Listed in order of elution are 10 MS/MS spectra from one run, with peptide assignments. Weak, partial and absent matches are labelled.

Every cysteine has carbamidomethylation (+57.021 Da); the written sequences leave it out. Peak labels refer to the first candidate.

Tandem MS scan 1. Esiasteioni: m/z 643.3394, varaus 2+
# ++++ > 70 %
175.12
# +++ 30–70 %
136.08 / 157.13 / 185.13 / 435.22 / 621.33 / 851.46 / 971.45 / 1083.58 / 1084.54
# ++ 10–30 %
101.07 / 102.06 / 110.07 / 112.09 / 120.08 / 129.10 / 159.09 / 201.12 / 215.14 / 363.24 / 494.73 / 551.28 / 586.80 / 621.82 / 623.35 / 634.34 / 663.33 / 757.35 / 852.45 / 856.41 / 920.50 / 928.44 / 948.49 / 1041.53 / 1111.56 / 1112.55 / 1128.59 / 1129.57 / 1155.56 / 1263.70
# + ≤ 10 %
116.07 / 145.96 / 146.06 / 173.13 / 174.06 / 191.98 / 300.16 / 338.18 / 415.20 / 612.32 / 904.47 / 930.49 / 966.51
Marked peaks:
- 175.12: y1+
- 338.18: y2+
- 623.35: y5+
- 851.46: y7+
- 494.73: y8++
- 551.28: y9++
- 586.80: y10++
- 185.13: b2+
- 435.22: b4+
- 663.33: b6+
- 948.49: b9+
- 1111.56: b10+
- 971.45: y8-NH3+
- 1155.56: y10-NH3+
- 930.49: b9-H2O+
- 157.13: a2+
- 920.50: a9+
- 634.34: prec-H2O++
- 102.06: immonium E
- 112.09: immonium R-NH3
- 136.08: immonium Y
Matches:
#1 LALDVEIATYR plus a sodium ion in place of a proton (+21.982 Da), site not determined: high

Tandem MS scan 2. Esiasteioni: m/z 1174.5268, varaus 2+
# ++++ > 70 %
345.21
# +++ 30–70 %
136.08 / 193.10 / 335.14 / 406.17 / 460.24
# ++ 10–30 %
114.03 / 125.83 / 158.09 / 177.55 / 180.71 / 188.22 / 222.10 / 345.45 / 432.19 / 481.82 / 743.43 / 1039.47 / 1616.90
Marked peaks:
- 345.21: y3+
- 460.24: y4+
- 743.43: y7+
- 335.14: b3+
- 406.17: b4+
- 193.10: a2+
- 136.08: immonium Y
Matches:
#1 GYNAATGEYGDM[Oxidation]IDMGILDPTK: very low
#2 GYNAATGEYGDMIDM[Oxidation]GILDPTK: very low

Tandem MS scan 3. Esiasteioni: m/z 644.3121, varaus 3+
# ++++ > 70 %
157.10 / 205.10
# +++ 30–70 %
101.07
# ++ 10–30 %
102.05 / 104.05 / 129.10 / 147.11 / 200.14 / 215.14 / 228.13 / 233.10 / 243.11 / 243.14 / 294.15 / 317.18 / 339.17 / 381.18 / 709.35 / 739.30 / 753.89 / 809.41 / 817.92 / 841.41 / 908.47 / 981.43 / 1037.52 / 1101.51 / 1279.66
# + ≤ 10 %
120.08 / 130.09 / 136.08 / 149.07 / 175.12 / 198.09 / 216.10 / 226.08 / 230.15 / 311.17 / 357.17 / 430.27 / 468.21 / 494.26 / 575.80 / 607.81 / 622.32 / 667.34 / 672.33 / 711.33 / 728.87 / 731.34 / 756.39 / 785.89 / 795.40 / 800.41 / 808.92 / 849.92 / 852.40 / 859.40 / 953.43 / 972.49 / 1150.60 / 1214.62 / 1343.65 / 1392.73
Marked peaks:
- 147.11: y1+
- 294.15: y2+
- 381.18: y3+
- 494.26: y4+
- 622.32: y5+
- 709.35: y6+
- 1101.51: y9+
- 1214.62: y10+
- 607.81: y10++
- 1343.65: y11+
- 672.33: y11++
- 728.87: y12++
- 785.89: y13++
- 849.92: y14++
- 233.10: b2+
- 981.43: b8+
- 129.10: y1-H2O+
- 130.09: y1-NH3+
- 230.15: y2-CH4SO+
- 317.18: y3-CH4SO+
- 430.27: y4-CH4SO+
- 1037.52: y9-CH4SO+
- 1150.60: y10-CH4SO+
- 575.80: y10-CH4SO++
- 1279.66: y11-CH4SO+
- 1392.73: y12-CH4SO+
- 753.89: y13-CH4SO++
- 817.92: y14-CH4SO++
- 841.41: y14-NH3++
- 205.10: a2+
- 339.17: internal-NLE-H2O
- 357.17: internal-NLE
- 101.07: immonium Q
- 102.05: immonium E
- 104.05: immonium M
Matches:
#1 TMQNLEIELQSQLSM[Oxidation]K plus a sodium ion in place of a proton (+21.982 Da), site not determined: high

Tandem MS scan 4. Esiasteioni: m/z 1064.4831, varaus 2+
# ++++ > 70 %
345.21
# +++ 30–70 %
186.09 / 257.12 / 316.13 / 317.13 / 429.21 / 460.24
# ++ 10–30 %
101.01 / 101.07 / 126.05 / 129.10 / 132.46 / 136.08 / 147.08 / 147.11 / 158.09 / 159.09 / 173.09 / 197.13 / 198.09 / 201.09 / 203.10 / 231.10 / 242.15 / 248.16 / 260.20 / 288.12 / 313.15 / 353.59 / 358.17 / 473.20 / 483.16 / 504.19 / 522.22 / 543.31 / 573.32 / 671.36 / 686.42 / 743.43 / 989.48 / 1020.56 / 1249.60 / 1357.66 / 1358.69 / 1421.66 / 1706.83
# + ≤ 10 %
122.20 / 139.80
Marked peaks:
- 147.11: y1+
- 248.16: y2+
- 345.21: y3+
- 460.24: y4+
- 573.32: y5+
- 743.43: y7+
- 1249.60: y11+
- 1421.66: y13+
- 186.09: b2+
- 257.12: b3+
- 358.17: b4+
- 129.10: y1-H2O+
- 1357.66: y13-CH4SO+
- 158.09: a2+
- 173.09: internal-AT
- 136.08: immonium Y
Matches:
#1 NAATGEYGDM[Oxidation]IDMGILDPTK: high
#2 NAATGEYGDMIDM[Oxidation]GILDPTK: very low
Mods: oxidation on M10; Monoisotopic mass: 2126.9500 Da; Bond coverage: 11 of 19; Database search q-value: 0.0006

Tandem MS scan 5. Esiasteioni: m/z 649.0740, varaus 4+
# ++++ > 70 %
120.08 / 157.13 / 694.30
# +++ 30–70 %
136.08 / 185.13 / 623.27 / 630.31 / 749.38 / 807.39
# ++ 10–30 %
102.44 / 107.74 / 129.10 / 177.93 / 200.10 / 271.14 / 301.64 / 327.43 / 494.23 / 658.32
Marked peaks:
- 494.23: y4+
- 623.27: y5+
- 694.30: y6+
- 807.39: y7+
- 185.13: b2+
- 129.10: y1-H2O+
- 630.31: y6-CH4SO+
- 157.13: a2+
- 200.10: internal-AQ
- 271.14: internal-VGN
Matches:
#1 AIAQVGTISANSDSSVGNIIAEAM[Oxidation]EK with an M+1 precursor: very low
#2 AIAQVGTISAN[Deamidated]SDSSVGNIIAEAM[Oxidation]EK: very low
#3 AIAQVGTISANSDSSVGN[Deamidated]IIAEAM[Oxidation]EK: very low

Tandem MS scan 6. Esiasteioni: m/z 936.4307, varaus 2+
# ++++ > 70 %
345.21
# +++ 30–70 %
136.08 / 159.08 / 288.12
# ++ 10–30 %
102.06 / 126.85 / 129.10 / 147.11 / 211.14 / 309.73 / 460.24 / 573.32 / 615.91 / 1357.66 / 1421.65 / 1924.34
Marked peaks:
- 147.11: y1+
- 345.21: y3+
- 460.24: y4+
- 573.32: y5+
- 1421.65: y13+
- 159.08: b2+
- 288.12: b3+
- 129.10: y1-H2O+
- 1357.66: y13-CH4SO+
- 102.06: immonium E
- 136.08: immonium Y
Matches:
#1 TGEYGDMIDM[Oxidation]GILDPTK: low
#2 TGEYGDM[Oxidation]IDMGILDPTK: low

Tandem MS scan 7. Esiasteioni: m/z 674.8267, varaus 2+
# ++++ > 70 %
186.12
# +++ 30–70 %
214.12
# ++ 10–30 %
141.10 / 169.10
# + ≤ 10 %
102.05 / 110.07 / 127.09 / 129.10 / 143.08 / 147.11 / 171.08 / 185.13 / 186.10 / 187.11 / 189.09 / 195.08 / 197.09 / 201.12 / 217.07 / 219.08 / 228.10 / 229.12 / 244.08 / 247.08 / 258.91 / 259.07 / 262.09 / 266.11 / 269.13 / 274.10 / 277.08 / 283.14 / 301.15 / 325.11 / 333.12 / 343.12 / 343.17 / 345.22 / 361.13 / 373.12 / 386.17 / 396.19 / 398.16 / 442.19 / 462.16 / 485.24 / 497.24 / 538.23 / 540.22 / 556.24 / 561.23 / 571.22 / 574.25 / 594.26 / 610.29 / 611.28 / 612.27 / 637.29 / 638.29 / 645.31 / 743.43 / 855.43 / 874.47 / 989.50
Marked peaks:
- 147.11: y1+
- 345.22: y3+
- 743.43: y7+
- 874.47: y8+
- 989.50: y9+
- 247.08: b2+
- 129.10: y1-H2O+
- 219.08: a2+
Matches:
#1 DMIDMGILDPTK: moderate

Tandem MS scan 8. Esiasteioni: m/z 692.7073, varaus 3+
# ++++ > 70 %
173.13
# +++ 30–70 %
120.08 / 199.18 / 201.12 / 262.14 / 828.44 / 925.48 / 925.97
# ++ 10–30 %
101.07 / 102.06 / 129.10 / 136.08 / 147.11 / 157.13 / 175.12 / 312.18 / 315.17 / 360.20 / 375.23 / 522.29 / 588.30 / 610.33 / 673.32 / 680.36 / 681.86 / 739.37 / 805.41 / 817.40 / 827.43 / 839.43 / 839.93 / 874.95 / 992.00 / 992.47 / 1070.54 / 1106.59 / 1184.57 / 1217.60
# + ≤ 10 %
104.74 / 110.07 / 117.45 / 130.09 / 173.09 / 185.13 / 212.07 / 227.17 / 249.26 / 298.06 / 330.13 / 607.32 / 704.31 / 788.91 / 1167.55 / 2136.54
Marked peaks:
- 175.12: y1+
- 360.20: y3+
- 681.86: y12++
- 739.37: y13++
- 788.91: y14++
- 839.43: y15++
- 874.95: y16++
- 925.48: y17++
- 227.17: b2+
- 828.44: b8+
- 199.18: a2+
- 101.07: immonium Q
- 839.93: y15++ 13C
Matches:
#1 ILTATVDNANVLLQIDNAR with a sodium ion in place of a proton (+21.982 Da) (unlocalised): high

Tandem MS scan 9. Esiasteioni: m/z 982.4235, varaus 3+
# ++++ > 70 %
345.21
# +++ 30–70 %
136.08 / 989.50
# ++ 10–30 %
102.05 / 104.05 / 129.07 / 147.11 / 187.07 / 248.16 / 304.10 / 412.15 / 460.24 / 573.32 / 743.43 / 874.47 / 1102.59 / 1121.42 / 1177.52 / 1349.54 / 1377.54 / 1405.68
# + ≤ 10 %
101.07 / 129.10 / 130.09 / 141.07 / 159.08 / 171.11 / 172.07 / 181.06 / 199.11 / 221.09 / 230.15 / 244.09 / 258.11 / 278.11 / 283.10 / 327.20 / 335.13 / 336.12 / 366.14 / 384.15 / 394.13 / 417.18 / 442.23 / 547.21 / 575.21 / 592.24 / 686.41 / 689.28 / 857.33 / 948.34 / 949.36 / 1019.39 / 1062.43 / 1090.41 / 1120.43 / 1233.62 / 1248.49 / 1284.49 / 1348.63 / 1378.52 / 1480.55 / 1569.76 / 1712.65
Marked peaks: nothing assigned
Matches: none found

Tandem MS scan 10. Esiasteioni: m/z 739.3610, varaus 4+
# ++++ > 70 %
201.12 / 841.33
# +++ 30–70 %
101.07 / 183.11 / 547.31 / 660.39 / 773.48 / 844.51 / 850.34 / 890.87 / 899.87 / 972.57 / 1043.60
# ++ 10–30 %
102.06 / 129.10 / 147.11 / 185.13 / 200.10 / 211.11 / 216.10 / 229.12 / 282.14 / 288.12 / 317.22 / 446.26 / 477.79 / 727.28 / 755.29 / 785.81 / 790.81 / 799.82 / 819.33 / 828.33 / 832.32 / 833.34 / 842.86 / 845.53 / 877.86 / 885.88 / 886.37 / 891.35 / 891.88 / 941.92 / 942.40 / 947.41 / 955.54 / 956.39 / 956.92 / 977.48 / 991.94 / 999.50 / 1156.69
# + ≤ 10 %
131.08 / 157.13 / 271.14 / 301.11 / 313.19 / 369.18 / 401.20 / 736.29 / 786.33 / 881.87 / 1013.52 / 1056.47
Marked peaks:
- 147.11: y1+
- 317.22: y3+
- 446.26: y4+
- 547.31: y5+
- 660.39: y6+
- 773.48: y7+
- 844.51: y8+
- 972.57: y9+
- 1043.60: y10+
- 1156.69: y11+
- 999.50: y20++
- 229.12: b2+
- 129.10: y1-H2O+
- 955.54: y9-NH3+
- 477.79: y9-H2O++
- 211.11: b2-H2O+
- 282.14: b3-H2O+
- 369.18: b4-H2O+
- 102.06: a1+
- 201.12: a2+
- 157.13: internal-LA-CO
- 185.13: internal-LA
- 200.10: internal-QA
- 216.10: internal-SQ
- 271.14: internal-AQA
- 288.12: internal-TEG
- 301.11: internal-AND
- 313.19: internal-LAQ
- 401.20: internal-ITEG
- 101.07: immonium Q
Matches:
#1 EVASQANDAAGDGTTTATVLAQAIITEGLK, carrying a calcium ion in place of two protons (+37.947 Da) at an undetermined site: low

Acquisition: The study's record names Vibrio anguillarum and Elsinorevirus NO16. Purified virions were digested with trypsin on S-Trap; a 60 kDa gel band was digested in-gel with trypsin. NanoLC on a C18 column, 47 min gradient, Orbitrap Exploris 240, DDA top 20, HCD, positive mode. The protease here was trypsin. Mass spectrometer: Orbitrap Exploris 240. Fragmentation method: HCD.